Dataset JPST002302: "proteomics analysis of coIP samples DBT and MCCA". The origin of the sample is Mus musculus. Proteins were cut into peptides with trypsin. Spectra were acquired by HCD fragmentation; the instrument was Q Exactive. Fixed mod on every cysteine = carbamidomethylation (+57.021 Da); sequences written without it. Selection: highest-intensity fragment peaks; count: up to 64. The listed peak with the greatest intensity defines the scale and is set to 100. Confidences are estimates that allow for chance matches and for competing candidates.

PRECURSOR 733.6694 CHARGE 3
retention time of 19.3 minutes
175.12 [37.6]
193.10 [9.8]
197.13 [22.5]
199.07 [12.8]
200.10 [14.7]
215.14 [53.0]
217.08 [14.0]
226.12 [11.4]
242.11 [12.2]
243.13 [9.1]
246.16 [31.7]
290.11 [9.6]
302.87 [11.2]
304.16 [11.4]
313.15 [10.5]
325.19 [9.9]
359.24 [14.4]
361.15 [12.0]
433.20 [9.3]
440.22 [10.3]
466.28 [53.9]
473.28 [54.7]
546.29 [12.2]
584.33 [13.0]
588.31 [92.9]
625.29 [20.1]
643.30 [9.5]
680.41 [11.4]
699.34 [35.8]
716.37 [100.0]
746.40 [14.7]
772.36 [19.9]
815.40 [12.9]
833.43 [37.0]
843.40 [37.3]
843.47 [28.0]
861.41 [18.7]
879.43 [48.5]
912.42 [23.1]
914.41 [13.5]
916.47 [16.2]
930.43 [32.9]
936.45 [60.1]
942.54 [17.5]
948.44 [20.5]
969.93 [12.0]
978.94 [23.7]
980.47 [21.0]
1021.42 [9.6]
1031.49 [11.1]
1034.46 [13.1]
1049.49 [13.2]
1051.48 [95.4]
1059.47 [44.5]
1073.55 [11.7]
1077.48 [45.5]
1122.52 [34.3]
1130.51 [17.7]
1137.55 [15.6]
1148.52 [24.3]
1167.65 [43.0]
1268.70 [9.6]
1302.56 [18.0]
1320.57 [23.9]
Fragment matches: 175.12 y1, 199.07 internal SE-H2O, 215.14 a2, 217.08 internal SE, 243.13 b2, 246.16 y2, 313.15 b5-H2O 2+, 359.24 y3, 440.22 y7 2+, 473.28 y4, 588.31 y5, 625.29 b5-H2O, 643.30 b5, 699.34 y6-NH3, 716.37 y6, 772.36 b6-H2O, 843.40 b7-H2O, 861.41 b7, 879.43 y7, 914.41 y16 2+, 930.43 b8-H2O, 936.45 y8, 948.44 b8, 969.93 y17-H2O 2+, 978.94 y17 2+, 1034.46 y9-NH3, 1049.49 a9, 1051.48 y9, 1059.47 b9-H2O, 1077.48 b9, 1122.52 y10, 1130.51 b10-H2O, 1148.52 b10, 1302.56 b12-H2O, 1320.57 b12
Possible sequences:
1. ELEDRFASEAN(deam)GYQDNIAR (very strong)
Error: -0.6 ppm
Intensity explained: 69%
Bond coverage: 15 of 18
Source protein: Desmin (Des, P31001)
Position in protein: 350-368
Stretches of unproven order: E1-L2, D4-R5, F6-A7